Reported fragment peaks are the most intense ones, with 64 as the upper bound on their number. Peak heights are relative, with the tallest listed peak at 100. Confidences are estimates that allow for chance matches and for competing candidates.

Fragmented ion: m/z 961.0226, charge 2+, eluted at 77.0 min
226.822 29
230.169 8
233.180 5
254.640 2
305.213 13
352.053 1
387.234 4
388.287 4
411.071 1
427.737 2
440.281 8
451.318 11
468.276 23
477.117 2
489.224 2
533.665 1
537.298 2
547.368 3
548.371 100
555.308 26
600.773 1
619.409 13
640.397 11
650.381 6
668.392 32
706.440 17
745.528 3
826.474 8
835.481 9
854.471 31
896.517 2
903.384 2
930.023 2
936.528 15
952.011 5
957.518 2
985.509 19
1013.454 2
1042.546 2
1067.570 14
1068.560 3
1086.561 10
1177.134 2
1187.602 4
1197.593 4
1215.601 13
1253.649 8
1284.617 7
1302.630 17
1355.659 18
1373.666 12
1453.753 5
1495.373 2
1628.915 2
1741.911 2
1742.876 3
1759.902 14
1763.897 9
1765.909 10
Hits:
* [TMTpro]-YSLWMTESAPK[TMTpro], high
PTMs: a TMTpro tag on the N-terminus and a TMTpro tag on K11 | Monoisotopic mass: 1920.0312 Da | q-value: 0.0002 | Source protein: Putative polyketide cyclase (Bd1923, Q6MLT2) | Observed mass: 1920.031 Da | Order not shown by the fragments: none
Explained peaks:
305.21 → tag ion
440.28 → a1
451.32 → y1
468.28 → b1
537.30 → b2-H2O
548.37 → y2
555.31 → b2
619.41 → y3
640.40 → a3
650.38 → b3-H2O
668.39 → b3
706.44 → y4
826.47 → a4
835.48 → y5
854.47 → b4
936.53 → y6
952.01 → precursor-H2O++
957.52 → a5
985.51 → b5
1067.57 → y7
1086.56 → b6
1187.60 → a7
1197.59 → b7-H2O
1215.60 → b7
1253.65 → y8
1284.62 → b8-H2O
1302.63 → b8
1355.66 → b9-H2O
1373.67 → b9
1453.75 → y10

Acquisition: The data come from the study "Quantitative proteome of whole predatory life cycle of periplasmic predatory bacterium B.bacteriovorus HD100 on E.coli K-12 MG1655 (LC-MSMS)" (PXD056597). Material from Bdellovibrio bacteriovorus HD100 was analysed. The sample: strain: HD100 and K-12 MG1655; material: cell pellet; genotype: wild type; medium: Ca/HEPES buffer. Cleavage enzyme: trypsin. The mass spectrometer used for acquisition was Orbitrap Fusion Lumos.